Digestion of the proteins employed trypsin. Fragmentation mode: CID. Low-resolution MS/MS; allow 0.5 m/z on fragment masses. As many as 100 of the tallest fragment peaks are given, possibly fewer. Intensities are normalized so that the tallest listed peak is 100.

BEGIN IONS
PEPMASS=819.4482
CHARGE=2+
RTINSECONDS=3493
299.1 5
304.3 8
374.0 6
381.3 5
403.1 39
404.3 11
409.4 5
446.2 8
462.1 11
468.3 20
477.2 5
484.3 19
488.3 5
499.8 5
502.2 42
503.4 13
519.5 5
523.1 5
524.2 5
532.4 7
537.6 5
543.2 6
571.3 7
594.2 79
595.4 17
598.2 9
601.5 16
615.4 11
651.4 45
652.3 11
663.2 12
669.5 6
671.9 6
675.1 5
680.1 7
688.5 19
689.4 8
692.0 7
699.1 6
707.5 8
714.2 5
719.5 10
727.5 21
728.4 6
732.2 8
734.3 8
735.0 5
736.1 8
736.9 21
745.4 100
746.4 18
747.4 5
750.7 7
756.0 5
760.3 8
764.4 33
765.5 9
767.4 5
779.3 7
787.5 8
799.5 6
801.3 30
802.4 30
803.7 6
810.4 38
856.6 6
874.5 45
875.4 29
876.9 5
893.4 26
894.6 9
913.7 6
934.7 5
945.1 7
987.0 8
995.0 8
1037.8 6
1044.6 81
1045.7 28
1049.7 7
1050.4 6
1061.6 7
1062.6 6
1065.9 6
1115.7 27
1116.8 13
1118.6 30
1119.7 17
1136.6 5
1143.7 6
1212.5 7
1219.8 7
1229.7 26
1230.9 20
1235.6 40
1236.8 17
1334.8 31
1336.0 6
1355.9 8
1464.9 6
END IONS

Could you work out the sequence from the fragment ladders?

The neutral mass is 1636.882 Da for the 2+ precursor at m/z 819.4482.

From a start of water plus a proton (19.018), the y ions read from the C-terminal end:
y2 304.3: +285.3 = a gap that fits E + R, or V + W (order open)
y3 403.1: +98.8 = V
y4 502.2: +99.1 = V
y5 601.5: +99.3 = V
y6 688.5: +87.0 = S
y7 745.4: +56.9 = G
y8 874.5: +129.1 = E
y10 1044.6: +170.1 = a gap that fits A + V, or G + L/I (order open)
y11 1115.7: +71.1 = A
y12 1229.7: +114.0 = N
Step from the last y ion to MH+: 408.2 = an unresolved gap

Reading the b ions from the N-terminus, with a proton (1.007) as the start:
b ion 594.2: +593.2 = an unresolved gap
b ion 651.4: +57.2 = G
b ion 764.4: +113.0 = L/I
b ion 893.4: +129.0 = E
b ion 1136.6: +243.2 = a gap that fits D + K/Q, or E + N, or G + W, or R + S (order open)
b ion 1235.6: +99.0 = V
b ion 1334.8: +99.2 = V
Beyond the last b ion, up to the whole peptide (MH+, less water): 285.1 = a gap that fits E + R, or V + W (order open)

What the steps support is <gap 408.2>NAGLEGSVVV<gap 285.3>; they leave the rest open. Any L could be I.

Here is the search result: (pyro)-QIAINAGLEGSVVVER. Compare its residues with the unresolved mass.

(pyro)-QIAI accounts for the 408.2 gap (calc. 408.237).
ER accounts for the 285.3 gap (calc. 285.144).
Total: 1636.878 Da calculated, 1636.882 Da from the precursor.

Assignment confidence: confident
Fragment annotation: y7 (745.4), y10 (1044.6), b6 (594.2), y8 (874.5), b7 (651.4), y4 (502.2), b13 (1235.6), y3 (403.1), precursor-H2O^2 (810.4), b8 (764.4), b14 (1334.8), b12-H2O (1118.6), y10 13C (1045.7), y11 (1115.7), y12 (1229.7), b9 (893.4), y7-H2O (727.5), y6 (688.5), y4-H2O (484.3), b12-H2O 13C (1119.7), y5 (601.5), y4 13C (503.4), y11 13C (1116.8), y3 13C (404.3), b7 13C (652.3), y12^2 (615.4), b8 13C (765.5), b9 13C (894.6), y6 13C (689.4), y14^2 (707.5), y2 (304.3), b14 13C (1336.0), y8-H2O (856.6), y13^2 (671.9), a4 (381.3), b12 (1136.6)